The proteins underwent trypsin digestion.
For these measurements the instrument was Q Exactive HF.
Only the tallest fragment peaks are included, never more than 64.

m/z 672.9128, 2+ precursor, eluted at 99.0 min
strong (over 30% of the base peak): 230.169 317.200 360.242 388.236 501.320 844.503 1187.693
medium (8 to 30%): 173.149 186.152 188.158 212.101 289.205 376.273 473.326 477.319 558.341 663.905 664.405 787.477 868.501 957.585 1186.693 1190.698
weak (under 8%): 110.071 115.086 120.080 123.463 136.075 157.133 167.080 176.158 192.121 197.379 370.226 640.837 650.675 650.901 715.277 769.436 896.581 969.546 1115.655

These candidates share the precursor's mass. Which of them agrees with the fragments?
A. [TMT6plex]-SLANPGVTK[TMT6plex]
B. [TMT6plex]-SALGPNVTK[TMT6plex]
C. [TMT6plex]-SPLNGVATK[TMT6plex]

The answer is B. Number of matched b and y ions: 8 for A, 12 for B and 5 for C.

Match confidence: firm, 99%
Ion assignments: whole tag = 230.169, b2 = 388.236, b1 = 317.200, b3 = 501.320, y6 = 844.503, a2 = 360.242, a1 = 289.205, b4 = 558.341, y2 = 477.319, y1 = 376.273, y5 = 787.477, internal PN = 212.101, a3 = 473.326, y7 = 957.585, p-H2O++ = 663.905, b7 = 868.501, b6 = 769.436, b2-H2O = 370.226, b8 = 969.546